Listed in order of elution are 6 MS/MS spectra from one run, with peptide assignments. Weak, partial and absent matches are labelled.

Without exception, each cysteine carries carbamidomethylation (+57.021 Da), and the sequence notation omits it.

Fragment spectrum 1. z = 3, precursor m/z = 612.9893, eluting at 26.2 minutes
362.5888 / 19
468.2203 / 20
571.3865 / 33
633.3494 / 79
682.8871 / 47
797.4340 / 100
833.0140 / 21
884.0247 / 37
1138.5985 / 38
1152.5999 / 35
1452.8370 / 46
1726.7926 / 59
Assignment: NEGATVLCGGVRPEHLK
P(correct): 0.90
Modifications: only the fixed ones
Molecular formula: C77H129N25O25S
Backbone bonds with an ion: 4 of 16
Assignments: 1152.60 -> y_10, 633.35 -> y_11 2+, 682.89 -> y_12 2+, 797.43 -> y_15 2+

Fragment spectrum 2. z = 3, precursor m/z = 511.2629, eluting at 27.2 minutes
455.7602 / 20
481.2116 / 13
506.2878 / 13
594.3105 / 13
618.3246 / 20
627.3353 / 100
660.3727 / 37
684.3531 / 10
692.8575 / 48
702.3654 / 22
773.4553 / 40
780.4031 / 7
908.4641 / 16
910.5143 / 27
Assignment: FMGANTHLSVQQAK
P(correct): 0.90
Modifications: none
Molecular formula: C66H106N20O20S
Backbone bonds with an ion: 6 of 13
Assignments: 660.37 -> y_6, 773.46 -> y_7, 910.51 -> y_8, 455.76 -> y_8 2+, 506.29 -> y_9 2+, 627.34 -> y_12 2+, 692.86 -> y_13 2+, 618.32 -> y_12-H2O 2+

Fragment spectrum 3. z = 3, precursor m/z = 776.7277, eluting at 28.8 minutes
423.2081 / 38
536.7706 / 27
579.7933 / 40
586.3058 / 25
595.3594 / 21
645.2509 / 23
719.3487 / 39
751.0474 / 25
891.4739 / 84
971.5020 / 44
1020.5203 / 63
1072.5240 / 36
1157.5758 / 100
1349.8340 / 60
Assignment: HGTGHGVGAALNVHEGPQSISFR
P(correct): 0.60
Assignments: 891.47 -> y_8, 1020.52 -> y_9, 1157.58 -> y_10, 423.21 -> b_10 2+, 1072.52 -> b_12, 536.77 -> b_12 2+, 586.31 -> b_13 2+, 719.35 -> b_15 2+

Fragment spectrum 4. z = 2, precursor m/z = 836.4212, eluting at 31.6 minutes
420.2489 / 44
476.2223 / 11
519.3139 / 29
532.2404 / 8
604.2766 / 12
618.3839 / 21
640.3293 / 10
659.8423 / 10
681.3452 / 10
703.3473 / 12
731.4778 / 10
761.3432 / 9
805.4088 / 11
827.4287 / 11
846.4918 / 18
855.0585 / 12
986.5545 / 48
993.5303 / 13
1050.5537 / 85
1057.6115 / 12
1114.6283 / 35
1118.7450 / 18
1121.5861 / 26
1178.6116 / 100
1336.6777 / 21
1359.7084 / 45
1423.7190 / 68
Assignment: TFSGTGAGM[+15.9949]DIVVSSVK
P(correct): 0.99
Modifications: oxidation on M9
Molecular formula: C71H118N18O26S
Backbone bonds with an ion: 12 of 16
Assignments: 420.25 -> y_4, 519.31 -> y_5, 618.38 -> y_6, 731.48 -> y_7, 846.49 -> y_8, 993.53 -> y_9, 1050.55 -> y_10, 1121.59 -> y_11, 1178.61 -> y_12, 640.33 -> y_13 2+, 1336.68 -> y_14, 1423.72 -> y_15, 986.55 -> y_10-CH4SO, 659.84 -> y_14-H2O 2+, 1359.71 -> y_15-CH4SO, 703.35 -> y_15-H2O 2+, 476.22 -> b_5-H2O, 604.28 -> b_7-H2O

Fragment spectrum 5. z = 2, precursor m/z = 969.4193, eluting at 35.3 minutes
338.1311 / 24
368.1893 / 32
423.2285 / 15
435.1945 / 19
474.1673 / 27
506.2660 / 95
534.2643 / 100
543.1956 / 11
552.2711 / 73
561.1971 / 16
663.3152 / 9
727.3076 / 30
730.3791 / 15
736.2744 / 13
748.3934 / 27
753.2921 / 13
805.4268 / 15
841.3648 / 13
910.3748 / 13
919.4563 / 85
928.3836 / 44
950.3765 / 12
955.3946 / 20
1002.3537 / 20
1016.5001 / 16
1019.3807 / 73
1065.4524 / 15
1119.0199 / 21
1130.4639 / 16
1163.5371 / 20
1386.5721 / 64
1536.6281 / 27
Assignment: EPEPVPVGNPM[+15.9949]DNSGYGY
P(correct): 0.90
Modifications: oxidation on M11
Molecular formula: C84H120N20O31S
Backbone bonds with an ion: 5 of 17
Assignments: 1019.38 -> y_9, 1386.57 -> y_13, 552.27 -> b_5, 748.39 -> b_7, 919.46 -> b_9, 1016.50 -> b_10, 1163.54 -> b_11, 1002.35 -> y_9-NH3, 338.13 -> b_3-H2O, 435.19 -> b_4-H2O, 534.26 -> b_5-H2O, 730.38 -> b_7-H2O, 423.23 -> internal PEPV, 474.17 -> internal NPM[+15.9949]D, 561.20 -> internal PM[+15.9949]DNS

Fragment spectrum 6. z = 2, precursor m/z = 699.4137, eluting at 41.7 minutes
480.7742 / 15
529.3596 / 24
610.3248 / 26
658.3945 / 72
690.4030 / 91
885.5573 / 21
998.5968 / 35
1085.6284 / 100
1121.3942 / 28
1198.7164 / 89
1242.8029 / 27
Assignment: QALSNLIEGALLR
P(correct): 0.90
Modifications: none
Molecular formula: C61H108N18O19
Backbone bonds with an ion: 4 of 12
Assignments: 658.39 -> y_6, 998.60 -> y_9, 1085.63 -> y_10, 1198.72 -> y_11, 610.32 -> b_6-NH3, 690.40 -> p-H2O 2+

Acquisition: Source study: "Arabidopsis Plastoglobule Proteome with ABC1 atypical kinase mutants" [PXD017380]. Sample species: Arabidopsis thaliana. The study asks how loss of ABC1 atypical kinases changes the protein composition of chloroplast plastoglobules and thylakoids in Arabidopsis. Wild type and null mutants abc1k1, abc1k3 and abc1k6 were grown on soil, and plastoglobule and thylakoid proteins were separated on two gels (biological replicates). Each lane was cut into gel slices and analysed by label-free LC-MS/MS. Experimental condition: strain: Col-0; time: 2.5 weeks growth; medium: soil, 16 hour photoperiod. The enzyme used for digestion was trypsin. Data were collected on Q Exactive.